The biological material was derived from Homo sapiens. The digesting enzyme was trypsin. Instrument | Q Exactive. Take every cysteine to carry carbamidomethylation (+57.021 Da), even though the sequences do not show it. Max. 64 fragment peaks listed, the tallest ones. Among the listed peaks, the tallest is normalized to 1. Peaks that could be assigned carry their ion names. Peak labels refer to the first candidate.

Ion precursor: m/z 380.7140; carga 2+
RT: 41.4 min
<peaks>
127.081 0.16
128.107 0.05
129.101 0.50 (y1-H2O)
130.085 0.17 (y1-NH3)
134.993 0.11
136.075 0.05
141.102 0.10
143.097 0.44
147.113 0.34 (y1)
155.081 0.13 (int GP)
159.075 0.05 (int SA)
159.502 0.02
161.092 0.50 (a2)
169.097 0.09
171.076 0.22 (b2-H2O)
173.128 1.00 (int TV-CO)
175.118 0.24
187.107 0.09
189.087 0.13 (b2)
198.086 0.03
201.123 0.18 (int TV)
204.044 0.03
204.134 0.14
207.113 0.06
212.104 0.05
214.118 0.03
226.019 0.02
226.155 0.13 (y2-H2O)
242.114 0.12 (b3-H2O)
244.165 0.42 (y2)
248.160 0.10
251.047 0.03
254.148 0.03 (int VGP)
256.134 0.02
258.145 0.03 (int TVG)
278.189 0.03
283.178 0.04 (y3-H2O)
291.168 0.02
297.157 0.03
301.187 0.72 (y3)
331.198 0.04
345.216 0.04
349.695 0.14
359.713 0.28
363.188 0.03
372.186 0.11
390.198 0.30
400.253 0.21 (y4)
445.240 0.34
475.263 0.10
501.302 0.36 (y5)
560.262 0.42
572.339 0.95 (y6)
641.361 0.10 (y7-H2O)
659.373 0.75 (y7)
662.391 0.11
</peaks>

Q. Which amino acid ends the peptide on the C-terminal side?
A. K, lysine.

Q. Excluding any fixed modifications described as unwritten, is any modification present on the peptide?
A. No, none.

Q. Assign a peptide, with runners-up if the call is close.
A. TSATVGPK [0.99]

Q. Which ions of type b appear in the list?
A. b2.

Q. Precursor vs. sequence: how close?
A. The m/z should be 380.7136 in theory, so the error is +1.0 ppm.

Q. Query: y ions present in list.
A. y1, y2, y3, y4, y5, y6 and y7.